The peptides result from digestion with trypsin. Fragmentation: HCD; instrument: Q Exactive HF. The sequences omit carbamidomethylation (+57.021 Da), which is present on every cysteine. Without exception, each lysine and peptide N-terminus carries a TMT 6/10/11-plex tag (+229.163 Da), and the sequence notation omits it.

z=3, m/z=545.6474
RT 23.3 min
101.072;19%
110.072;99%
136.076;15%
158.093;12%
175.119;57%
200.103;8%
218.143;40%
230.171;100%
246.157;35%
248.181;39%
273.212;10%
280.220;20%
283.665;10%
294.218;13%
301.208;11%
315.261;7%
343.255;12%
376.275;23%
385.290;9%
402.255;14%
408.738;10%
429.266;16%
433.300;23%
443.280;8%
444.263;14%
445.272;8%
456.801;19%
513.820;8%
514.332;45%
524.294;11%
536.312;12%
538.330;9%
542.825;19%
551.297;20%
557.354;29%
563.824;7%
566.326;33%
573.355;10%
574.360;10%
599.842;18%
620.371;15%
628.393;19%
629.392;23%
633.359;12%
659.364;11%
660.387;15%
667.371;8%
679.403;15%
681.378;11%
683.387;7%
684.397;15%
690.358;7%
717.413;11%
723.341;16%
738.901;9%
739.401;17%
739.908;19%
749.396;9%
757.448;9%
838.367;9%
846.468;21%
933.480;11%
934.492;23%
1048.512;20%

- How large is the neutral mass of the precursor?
  The expression (m/z − 1.00728) × 3 evaluates to 1633.920 Da.

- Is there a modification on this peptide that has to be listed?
  The answer is no.

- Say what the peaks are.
  m/z 230.171: tag ion
m/z 175.119: y1
m/z 551.297: y4
m/z 1048.512: y9
m/z 542.825: b6 2+
m/z 456.801: b4 2+
m/z 599.842: b7 2+
m/z 723.341: y6
m/z 136.076: immonium Y
m/z 294.218: b1 2+
m/z 158.093: y1-NH3
m/z 681.378: b8 2+
m/z 838.367: y7

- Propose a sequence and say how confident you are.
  {"KPIDGDNYVR": 0.99}